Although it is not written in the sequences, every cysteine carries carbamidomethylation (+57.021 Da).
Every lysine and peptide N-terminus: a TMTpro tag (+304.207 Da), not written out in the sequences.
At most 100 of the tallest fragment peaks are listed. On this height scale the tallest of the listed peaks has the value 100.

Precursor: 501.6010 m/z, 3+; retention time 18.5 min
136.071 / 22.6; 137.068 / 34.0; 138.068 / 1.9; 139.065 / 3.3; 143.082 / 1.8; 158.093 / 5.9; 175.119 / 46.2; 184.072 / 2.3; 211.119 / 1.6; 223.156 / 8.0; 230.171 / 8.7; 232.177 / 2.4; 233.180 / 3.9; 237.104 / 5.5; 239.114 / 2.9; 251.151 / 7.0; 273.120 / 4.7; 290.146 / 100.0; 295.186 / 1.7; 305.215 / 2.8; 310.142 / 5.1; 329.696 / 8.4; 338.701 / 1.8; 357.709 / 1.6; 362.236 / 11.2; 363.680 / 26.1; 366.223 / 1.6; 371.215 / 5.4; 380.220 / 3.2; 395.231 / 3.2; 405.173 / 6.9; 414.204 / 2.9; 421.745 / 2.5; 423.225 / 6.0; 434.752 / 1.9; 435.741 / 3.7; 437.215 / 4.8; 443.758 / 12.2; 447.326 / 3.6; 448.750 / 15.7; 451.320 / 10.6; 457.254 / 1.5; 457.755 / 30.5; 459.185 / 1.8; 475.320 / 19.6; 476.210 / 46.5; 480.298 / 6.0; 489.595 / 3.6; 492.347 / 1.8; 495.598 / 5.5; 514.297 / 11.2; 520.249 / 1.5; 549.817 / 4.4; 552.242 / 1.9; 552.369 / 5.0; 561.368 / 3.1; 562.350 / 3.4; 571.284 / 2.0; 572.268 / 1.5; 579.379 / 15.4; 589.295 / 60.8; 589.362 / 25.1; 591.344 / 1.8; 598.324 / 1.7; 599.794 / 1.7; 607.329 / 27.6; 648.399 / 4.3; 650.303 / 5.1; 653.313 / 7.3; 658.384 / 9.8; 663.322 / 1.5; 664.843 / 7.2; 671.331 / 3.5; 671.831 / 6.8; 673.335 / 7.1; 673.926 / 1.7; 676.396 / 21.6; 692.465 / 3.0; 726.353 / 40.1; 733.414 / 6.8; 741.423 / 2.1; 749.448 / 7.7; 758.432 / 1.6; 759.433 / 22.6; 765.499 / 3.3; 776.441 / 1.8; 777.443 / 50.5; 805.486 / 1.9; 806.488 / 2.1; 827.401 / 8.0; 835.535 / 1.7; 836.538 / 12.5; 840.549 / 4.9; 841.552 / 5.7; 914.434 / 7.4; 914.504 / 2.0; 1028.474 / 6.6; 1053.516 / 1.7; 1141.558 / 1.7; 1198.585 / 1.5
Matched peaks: y1-NH3 at 158.093, y1 at 175.119, int. TH-CO at 211.119, int. HI-CO at 223.156, int. TH at 239.114, int. HI at 251.151, y2-NH3 at 273.120, y2 at 290.146, tag ion at 305.215, b1 at 362.236, y6^2 at 363.680, y3 at 405.173, y7^2 at 414.204, int. HIAD at 437.215, a2 at 447.326, b6-H2O^2 at 448.750, b6^2 at 457.755, y4-NH3 at 459.185, b2 at 475.320, y4 at 476.210, prec-H2O^3 at 495.598, b7^2 at 514.297, b8^2 at 549.817, a3 at 561.368, y10^2 at 571.284, y5-NH3 at 572.268, y5 at 589.295, b3 at 589.362, b9-H2O^2 at 598.324, b9^2 at 607.329, a4 at 648.399, b4-H2O at 658.384, b10^2 at 664.843, b4 at 676.396, y6 at 726.353, a5 at 749.448, b5-H2O at 759.433, b5 at 777.443, y7 at 827.401, y8 at 914.434, b6 at 914.504, y9 at 1028.474, y10 at 1141.558
Best candidate: GLNSTHIADDR 99%
Modified residues: only the fixed ones | Molecular formula: C56[13C]7H104N18[15N]2O22 | Precursor error: +0.1 ppm | Intensity explained: 71% | Protein: LETM1 domain-containing protein 1 (Letmd1, Q924L1) | Species: Mus musculus | Precursor neutral mass: 1501.781 Da | Order not shown by the fragments: none

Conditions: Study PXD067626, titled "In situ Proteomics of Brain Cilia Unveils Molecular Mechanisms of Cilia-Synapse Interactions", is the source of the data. The sample was obtained from Mus musculus. Digest: trypsin. Fragmentation | HCD.